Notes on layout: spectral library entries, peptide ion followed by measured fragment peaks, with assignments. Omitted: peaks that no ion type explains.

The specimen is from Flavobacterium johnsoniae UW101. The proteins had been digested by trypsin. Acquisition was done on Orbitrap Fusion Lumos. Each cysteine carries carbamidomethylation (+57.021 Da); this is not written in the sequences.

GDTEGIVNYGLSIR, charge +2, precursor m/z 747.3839
143.117;22 <internal GI-CO>
171.113;20 <internal GI>
173.055;31 <b2>
175.119;100 <y1>
187.071;26 <internal EG>
199.071;16 <internal DT-H2O>
203.102;36 <internal TE-CO>
213.087;40 <internal TE-H2O>
214.118;25 <internal VN>
217.082;25 <internal DT>
231.097;78 <internal TE>
256.093;122 <b3-H2O>
270.108;30 <internal TEG-H2O>
274.103;96 <b3>
282.144;15 <internal EGI-H2O>
288.119;102 <internal TEG>
288.203;30 <y2>
300.155;17 <internal EGI>
335.136;20 <internal NYG>
375.235;89 <y3>
385.135;71 <b4-H2O>
403.146;32 <b4>
442.157;108 <b5-H2O>
460.167;45 <b5>
488.319;37 <y4>
545.257;31 <a6>
545.341;172 <y5>
555.241;80 <b6-H2O>
573.251;41 <b6>
654.307;18 <b7-H2O>
708.404;201 <y6>
805.421;35 <y7-NH3>
822.446;569 <y7>
904.492;35 <y8-NH3>
921.514;1000 <y8>
1034.599;171 <y9>
1074.600;24 <y10-NH3>
1091.619;565 <y10>
1202.651;24 <y11-H2O>
1220.662;83 <y11>
1321.705;15 <y12>
Probability correct: 99%

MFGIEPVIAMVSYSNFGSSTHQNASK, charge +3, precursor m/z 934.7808
169.133;336 <internal PV-CO>
171.112;80 <internal GI>
175.090;61 <internal AM-CO>
197.128;612 <internal PV>
203.085;74 <internal AM>
205.098;63 <internal FG>
234.145;134 <y2>
243.134;122 <internal IE>
251.121;1000 <a2>
279.116;572 <b2>
300.155;116 <internal GIE>
302.154;83 <internal AMV>
310.213;407 <internal PVI>
316.168;134 <internal IAM>
318.182;174 <internal FGI>
336.138;927 <b3>
381.250;562 <internal PVIA>
419.225;158 <y4>
447.223;111 <internal FGIE>
512.291;281 <internal PVIAM>
530.258;95 <y5-NH3>
547.285;140 <y5>
684.343;299 <y6>
774.391;93 <b7>
785.394;127 <y7>
872.420;172 <y8>
959.448;158 <y9>
1016.475;395 <y10>
1163.545;230 <y11>
1277.583;127 <y12>
1364.618;375 <y13>
1527.689;171 <y14>
1597.698;150 <y15-NH3>
1614.718;458 <y15>
1713.782;248 <y16>
1844.827;102 <y17>
Probability correct: 99%

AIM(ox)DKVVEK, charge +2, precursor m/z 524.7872
129.102;584 <y1-H2O>
130.086;302 <y1-NH3>
147.112;476 <y1>
157.133;1000 <a2>
185.128;280 <b2>
258.144;166 <y2-H2O>
263.069;101 <internal M(ox)D>
276.155;153 <y2>
332.164;84 <b3>
375.224;144 <y3>
391.166;75 <internal M(ox)DK>
400.730;124 <y7-CH4SO 2+>
432.728;370 <y7 2+>
447.188;42 <b4>
457.271;117 <y8-CH4SO 2+>
474.294;84 <y4>
489.270;133 <y8 2+>
490.232;92 <internal M(ox)DKV>
492.790;284 <p-CH4SO 2+>
602.388;121 <y5>
674.355;106 <b6>
717.414;296 <y6>
773.424;99 <b7>
800.452;497 <y7-CH4SO>
846.436;59 <y7-H2O>
864.451;546 <y7>
902.470;62 <b8>
Probability correct: 99%

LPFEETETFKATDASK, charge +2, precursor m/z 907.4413
147.112;214 <y1>
183.148;779 <a2>
211.144;589 <b2>
217.133;702 <internal PF-CO>
234.144;468 <y2>
245.128;626 <internal PF>
276.170;204 <internal FK>
277.118;225 <internal FE>
288.118;160 <internal ATD>
305.182;462 <y3>
332.142;146 <internal TET>
358.210;215 <b3>
374.170;865 <internal PFE>
487.253;540 <b4>
503.212;573 <internal PFEE>
521.254;288 <y5>
588.300;237 <a5>
592.294;627 <y6>
616.299;188 <b5>
720.388;539 <y7>
802.379;511 <y14 2+>
841.896;236 <y15-H2O 2+>
850.904;1000 <y15 2+>
867.455;313 <y8>
898.441;223 <p-H2O 2+>
968.501;701 <y9>
1097.544;336 <y10>
1181.560;214 <y11-NH3>
1198.589;762 <y11>
1309.621;302 <y12-H2O>
1327.637;451 <y12>
1328.631;528 <y12 iso1>
1439.663;259 <y13-NH3>
1456.674;564 <y13>
1603.745;770 <y14>
Probability correct: 99%